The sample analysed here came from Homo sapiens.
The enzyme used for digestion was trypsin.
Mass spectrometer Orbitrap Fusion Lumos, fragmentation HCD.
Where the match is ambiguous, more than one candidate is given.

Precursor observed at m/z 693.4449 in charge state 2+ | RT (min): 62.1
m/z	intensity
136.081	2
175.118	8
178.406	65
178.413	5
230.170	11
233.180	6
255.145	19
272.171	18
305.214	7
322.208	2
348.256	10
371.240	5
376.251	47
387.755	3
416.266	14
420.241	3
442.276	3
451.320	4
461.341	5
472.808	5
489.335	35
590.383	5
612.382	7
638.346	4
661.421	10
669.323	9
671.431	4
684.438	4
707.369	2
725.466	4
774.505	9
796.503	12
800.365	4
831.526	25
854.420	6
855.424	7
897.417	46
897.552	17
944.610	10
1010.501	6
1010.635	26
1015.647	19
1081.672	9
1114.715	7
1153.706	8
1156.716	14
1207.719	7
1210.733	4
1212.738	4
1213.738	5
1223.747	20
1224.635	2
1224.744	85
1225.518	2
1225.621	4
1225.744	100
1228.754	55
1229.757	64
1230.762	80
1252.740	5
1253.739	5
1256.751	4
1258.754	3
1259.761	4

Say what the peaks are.
175.118: y1+ +R | 272.171: y2+ +P | 371.240: y3+ +V | 442.276: y4+ +A | 612.382: y6+ +GL | 725.466: y7+ +L | 796.503: y8+ +A | 897.552: y9+ +T | 1010.635: y10+ +L | 376.251: b1+ +[+304.2071]-A | 489.335: b2+ +L | 590.383: b3+ +T | 661.421: b4+ +A | 774.505: b5+ +L | 831.526: b6+ +G | 944.610: b7+ +L | 1015.647: b8+ +A | 1114.715: b9+ +V | 255.145: y2-NH3+ | 348.256: a1+ | 461.341: a2+ | 684.438: precursor-H2O++ | 305.214: intact tag

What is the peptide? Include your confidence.
#1 [+304.2071]-ALTALGLAVPR (0.99)

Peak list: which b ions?
b1, b2, b3, b4, b5, b6, b7, b8 and b9.

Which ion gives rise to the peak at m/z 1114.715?
m/z 1114.715 is b9+: the first 9 residues (ALTALGLAV), charge 1+.